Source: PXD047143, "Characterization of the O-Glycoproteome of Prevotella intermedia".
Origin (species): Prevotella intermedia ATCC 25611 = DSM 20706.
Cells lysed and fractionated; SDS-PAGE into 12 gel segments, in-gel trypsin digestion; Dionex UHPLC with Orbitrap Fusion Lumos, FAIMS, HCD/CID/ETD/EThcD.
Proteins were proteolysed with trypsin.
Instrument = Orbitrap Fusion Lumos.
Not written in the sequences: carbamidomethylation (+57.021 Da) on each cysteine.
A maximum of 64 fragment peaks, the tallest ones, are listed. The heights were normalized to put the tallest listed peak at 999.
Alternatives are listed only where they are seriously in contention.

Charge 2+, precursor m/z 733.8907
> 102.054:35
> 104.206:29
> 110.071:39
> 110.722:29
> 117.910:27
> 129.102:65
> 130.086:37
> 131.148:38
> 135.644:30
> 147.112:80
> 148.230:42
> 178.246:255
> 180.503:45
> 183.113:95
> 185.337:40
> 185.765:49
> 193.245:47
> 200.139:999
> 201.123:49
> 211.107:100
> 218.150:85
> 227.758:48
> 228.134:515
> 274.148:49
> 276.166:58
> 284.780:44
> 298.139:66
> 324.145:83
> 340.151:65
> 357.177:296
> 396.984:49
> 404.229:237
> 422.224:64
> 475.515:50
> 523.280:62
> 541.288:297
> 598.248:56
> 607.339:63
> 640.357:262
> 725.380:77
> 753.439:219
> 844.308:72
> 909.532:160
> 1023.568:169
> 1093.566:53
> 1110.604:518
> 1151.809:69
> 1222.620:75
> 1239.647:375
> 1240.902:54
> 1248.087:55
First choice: NLESNGVIVHWAK [99%]
Modifications: none | Calculated mass: 1465.7678 Da | Error: -0.6 ppm | Share of listed intensity explained: 77% | Neutral mass: 1465.767 Da | Order not fixed by the main ion series: N1-L2, G6-V7
Assigned peaks:
ion	m/z
y1	147.112
y2	218.150
y3	404.229
y4	541.288
y5	640.357
y6	753.439
y8	909.532
y9	1023.568
y10	1110.604
y11	1239.647
b2	228.134
b3	357.177
y1-H2O	129.102
y1-NH3	130.086
y2-NH3	201.123
y4-H2O	523.280
y11-NH3	1222.620
b2-NH3	211.107
b3-NH3	340.151
b6-NH3	598.248
a2	200.139
p-NH3^2	725.380
internal-HW	324.145
Imm-E	102.054
Imm-H	110.071